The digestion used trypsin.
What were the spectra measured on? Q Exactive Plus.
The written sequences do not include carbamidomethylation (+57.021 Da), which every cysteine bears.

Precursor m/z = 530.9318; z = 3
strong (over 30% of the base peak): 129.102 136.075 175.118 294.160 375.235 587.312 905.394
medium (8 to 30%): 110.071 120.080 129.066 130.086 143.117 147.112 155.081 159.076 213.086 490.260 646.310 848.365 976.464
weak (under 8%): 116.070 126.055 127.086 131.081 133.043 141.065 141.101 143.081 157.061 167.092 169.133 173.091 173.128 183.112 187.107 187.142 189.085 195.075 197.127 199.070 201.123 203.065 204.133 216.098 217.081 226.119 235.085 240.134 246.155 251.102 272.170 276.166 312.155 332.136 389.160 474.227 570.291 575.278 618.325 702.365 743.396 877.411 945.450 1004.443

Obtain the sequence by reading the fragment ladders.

The precursor m/z of 530.9318 at charge 3+ translates to a neutral mass of 1589.774 Da.

The y series is read from the C-terminus and starts from water plus a proton (19.018):
y1 175.118: +156.100 = R
y2 276.166: +101.048 = T
y3 375.235: +99.069 = V
y4 490.260: +115.025 = D
y5 587.312: +97.052 = P
y ion 743.396: +156.084 = a gap consistent with R, or G + V
y ion 945.450: +202.054 = a gap consistent with D + S
Delta mass, final y ion to intact peptide (MH+): 645.33 = a gap that this step does not resolve

b ions: N-terminus first, starting mass one proton (1.007):
b ion 474.227: +473.220 = a gap that this step does not resolve
b ion 575.278: +101.051 = T
b ion 646.310: +71.032 = A
b ion 848.365: +202.055 = a gap consistent with D + S
b ion 905.394: +57.029 = G

Between the cleavages of b 905.394 and y 587.312, by the precursor mass: 99.08 = V

These singly charged ions give only part of the sequence: [gap 473.220]TA[gap 202.055]GVPDVTR.

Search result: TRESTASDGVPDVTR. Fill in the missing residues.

473.220: TRES, 473.223 by calculation
202.055: SD, 202.059 by calculation
The whole peptide comes to 1589.765 Da, against 1589.774 measured.

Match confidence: 90%
Peak labels:
175.118: y1
276.166: y2
375.235: y3
490.260: y4
587.312: y5
294.160: y5^2
743.396: y7
945.450: y9
474.227: b4
575.278: b5
646.310: b6
848.365: b8
905.394: b9
570.291: y5-NH3
131.081: internal-AS-CO
141.065: internal-AS-H2O
155.081: internal-TA-H2O
159.076: internal-AS
169.133: internal-VP-CO
173.091: internal-TA
173.128: internal-VT-CO
183.112: internal-VT-H2O
189.085: internal-ST
197.127: internal-VP
199.070: internal-ES-H2O
201.123: internal-VT
203.065: internal-SD
213.086: internal-PD
217.081: internal-ES
312.155: internal-VPD